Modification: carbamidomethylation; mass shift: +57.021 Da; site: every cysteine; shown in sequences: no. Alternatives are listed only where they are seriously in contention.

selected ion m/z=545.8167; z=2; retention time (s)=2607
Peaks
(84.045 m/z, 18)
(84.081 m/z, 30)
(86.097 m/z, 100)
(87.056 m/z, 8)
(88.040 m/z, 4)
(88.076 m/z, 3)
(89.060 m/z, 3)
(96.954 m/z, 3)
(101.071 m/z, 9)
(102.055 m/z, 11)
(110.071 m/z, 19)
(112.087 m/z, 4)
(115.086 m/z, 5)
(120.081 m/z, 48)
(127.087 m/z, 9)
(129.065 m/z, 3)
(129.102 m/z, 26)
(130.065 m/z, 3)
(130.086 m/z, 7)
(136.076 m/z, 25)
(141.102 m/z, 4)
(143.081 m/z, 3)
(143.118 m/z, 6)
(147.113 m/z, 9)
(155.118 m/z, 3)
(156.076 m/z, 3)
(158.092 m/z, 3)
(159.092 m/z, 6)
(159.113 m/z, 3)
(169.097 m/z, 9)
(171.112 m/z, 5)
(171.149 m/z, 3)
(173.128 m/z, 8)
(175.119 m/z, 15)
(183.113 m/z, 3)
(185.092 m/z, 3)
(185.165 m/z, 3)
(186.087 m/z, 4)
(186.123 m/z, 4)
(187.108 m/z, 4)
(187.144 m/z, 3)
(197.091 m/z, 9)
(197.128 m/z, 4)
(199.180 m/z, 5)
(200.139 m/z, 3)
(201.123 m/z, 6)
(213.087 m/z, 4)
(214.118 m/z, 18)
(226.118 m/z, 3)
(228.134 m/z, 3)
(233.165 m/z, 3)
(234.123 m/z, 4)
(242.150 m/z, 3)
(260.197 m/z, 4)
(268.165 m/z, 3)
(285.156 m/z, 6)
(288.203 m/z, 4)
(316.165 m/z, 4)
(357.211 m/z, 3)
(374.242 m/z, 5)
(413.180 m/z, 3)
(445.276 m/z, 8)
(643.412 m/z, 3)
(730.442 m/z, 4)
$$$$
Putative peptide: VNFSVVANLK, probability 0.99
Formula: C50H83N13O14
Monoisotopic mass: 1089.6182 Da
Mass error: +0.6 ppm
Cleavages seen: 7 of 9
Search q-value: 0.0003
Measured neutral mass: 1089.619 Da
Order not fixed by the main ion series: V1-N2
Matched peaks: {"y1": 147.113, "y2": 260.197, "y3": 374.242, "y4": 445.276, "y6": 643.412, "y7": 730.442, "b2": 214.118, "y1-H2O": 129.102, "y1-NH3": 130.086, "y3-NH3": 357.211, "b2-NH3": 197.091, "a2": 186.123, "internal VA-CO": 143.118, "internal AN-CO": 158.092, "internal SV-CO": 159.113, "internal SV-H2O": 169.097, "internal VA": 171.112, "internal AN": 186.087, "internal SV": 187.108, "internal NL-CO": 200.139, "internal NL": 228.134, "internal VAN": 285.156, "immonium K-NH3": 84.081, "immonium L/I": 86.097, "immonium N": 87.056, "immonium F": 120.081}

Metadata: Cleaved with trypsin. Fragmented using HCD.